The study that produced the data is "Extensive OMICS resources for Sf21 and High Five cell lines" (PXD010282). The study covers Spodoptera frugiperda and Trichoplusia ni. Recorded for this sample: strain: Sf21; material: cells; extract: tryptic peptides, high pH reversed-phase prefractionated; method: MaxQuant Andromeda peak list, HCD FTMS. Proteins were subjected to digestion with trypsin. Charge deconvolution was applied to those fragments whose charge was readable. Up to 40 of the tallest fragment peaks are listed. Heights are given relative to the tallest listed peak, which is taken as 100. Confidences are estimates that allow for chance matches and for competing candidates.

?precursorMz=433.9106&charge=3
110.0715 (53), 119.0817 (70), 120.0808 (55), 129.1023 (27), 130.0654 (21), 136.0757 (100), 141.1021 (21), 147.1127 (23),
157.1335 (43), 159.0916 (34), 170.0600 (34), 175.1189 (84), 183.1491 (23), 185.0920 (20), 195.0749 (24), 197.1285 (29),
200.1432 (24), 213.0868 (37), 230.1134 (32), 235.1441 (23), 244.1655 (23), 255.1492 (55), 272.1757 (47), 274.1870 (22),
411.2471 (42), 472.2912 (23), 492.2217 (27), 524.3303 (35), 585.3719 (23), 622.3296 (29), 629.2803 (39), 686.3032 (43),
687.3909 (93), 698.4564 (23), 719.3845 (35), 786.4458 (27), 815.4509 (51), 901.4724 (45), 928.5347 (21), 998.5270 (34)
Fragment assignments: {"175.1189": "y1 +R", "274.1870": "y2 +V", "411.2471": "y3 +H", "524.3303": "y4 +L", "687.3909": "y5 +Y", "815.4509": "y6 +Q", "928.5347": "y7 +L", "230.1134": "b2 +TQ", "213.0868": "b2-NH3", "110.0715": "Imm-H", "136.0757": "Imm-Y"}
Assignment: TQAALQYLHVR
Match probability: 99%
Also possible: none in contention
PTMs: none; Elemental formula: C58H94N18O16; Calculated monoisotopic mass: 1298.7095 Da; Share of listed intensity explained: 38%; Backbone bonds with an ion: 8 of 10; Stretches of unproven order: T1-Q2